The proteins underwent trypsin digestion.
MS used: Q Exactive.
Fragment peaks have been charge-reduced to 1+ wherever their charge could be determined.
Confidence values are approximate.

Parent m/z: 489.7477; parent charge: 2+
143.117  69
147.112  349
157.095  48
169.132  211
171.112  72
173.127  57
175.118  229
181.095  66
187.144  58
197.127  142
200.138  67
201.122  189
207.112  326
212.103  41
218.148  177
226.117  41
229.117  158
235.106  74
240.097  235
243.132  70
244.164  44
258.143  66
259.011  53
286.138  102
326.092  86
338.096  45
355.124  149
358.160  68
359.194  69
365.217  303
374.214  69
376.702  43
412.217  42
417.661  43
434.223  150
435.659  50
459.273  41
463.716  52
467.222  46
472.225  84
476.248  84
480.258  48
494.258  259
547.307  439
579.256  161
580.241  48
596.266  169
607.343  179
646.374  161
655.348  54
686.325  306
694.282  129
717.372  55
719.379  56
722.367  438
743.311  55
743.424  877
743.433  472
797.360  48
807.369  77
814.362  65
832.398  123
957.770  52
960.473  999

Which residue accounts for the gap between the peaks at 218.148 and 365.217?
Subtraction gives 147.069, which matches the residue mass of phenylalanine (F) (147.068).

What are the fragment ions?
{"147.112": "y(1)", "200.138": "y(2)-H2O", "201.122": "y(2)-NH3", "218.148": "y(2)", "240.097": "b(2)-NH3", "355.124": "b(3)-NH3", "358.160": "int(DLE)", "365.217": "y(3)", "467.222": "b(4)-H2O", "476.248": "y(4)-H2O", "494.258": "y(4)", "596.266": "b(5)-H2O", "607.343": "y(5)", "722.367": "y(6)", "814.362": "b(7)-H2O"}

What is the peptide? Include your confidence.
1. QQDLEFAK, probability 99%

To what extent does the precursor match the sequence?
The calculated value is m/z 489.7482, and the resulting error is -1.0 ppm.

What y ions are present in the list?
y1, y2, y3, y4, y5 and y6.

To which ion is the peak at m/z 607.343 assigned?
That's y(5) at m/z 607.343, in other words the last 5 residues (LEFAK), charge 1+.

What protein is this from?
26S proteasome non-ATPase regulatory subunit 3 (PSMD3, O43242), residues 516 to 523.